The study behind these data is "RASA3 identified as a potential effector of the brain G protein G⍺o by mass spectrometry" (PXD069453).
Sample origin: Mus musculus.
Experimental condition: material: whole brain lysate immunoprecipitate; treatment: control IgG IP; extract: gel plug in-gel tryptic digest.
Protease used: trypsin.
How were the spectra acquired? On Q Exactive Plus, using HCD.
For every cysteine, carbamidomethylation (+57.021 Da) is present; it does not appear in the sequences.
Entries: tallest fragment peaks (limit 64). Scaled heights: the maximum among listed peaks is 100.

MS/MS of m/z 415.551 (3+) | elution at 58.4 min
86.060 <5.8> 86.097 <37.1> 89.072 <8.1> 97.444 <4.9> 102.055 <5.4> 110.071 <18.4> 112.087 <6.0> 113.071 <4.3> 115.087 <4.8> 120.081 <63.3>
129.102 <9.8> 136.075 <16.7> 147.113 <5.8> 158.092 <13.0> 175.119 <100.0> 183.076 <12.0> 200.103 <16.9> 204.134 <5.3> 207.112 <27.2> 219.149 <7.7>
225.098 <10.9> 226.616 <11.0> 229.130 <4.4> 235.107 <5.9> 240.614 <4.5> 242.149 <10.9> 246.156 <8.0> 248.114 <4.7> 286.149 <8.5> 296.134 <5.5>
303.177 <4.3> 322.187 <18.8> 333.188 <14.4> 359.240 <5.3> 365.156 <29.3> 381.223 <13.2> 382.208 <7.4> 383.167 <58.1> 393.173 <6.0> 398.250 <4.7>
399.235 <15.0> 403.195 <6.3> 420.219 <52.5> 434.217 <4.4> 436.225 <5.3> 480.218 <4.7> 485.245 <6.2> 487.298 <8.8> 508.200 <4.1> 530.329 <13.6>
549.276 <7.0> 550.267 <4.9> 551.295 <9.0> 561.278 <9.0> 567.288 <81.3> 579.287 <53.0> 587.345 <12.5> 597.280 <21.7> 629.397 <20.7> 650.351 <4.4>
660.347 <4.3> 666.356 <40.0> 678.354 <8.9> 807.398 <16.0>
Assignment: HSASPVVFSSAR
How sure: 0.99
Other possibilities: none
Mods: none | Molecular formula: C54H85N17O17 | Explained intensity: 64% | Precursor neutral mass: 1243.631 Da | Order taken from the database: H1-S2
Ions assigned: y1 at 175.119, y2 at 246.156, y3 at 333.188, y4 at 420.219, y5 at 567.288, y6 at 666.356, b2 at 225.098, b3 at 296.134, b4 at 383.167, b5 at 480.218, b5^2+ at 240.614, b6 at 579.287, b7 at 678.354, y1-17 at 158.092, y2-17 at 229.130, y4-17 at 403.195, y5-18 at 549.276, b4-18 at 365.156, b6-18 at 561.278, b7-18 at 660.347, a6 at 551.295, internal FS-28 at 207.112, internal FS at 235.107, internal FSSA at 393.173, imm H at 110.071, imm R-17 at 112.087, imm F at 120.081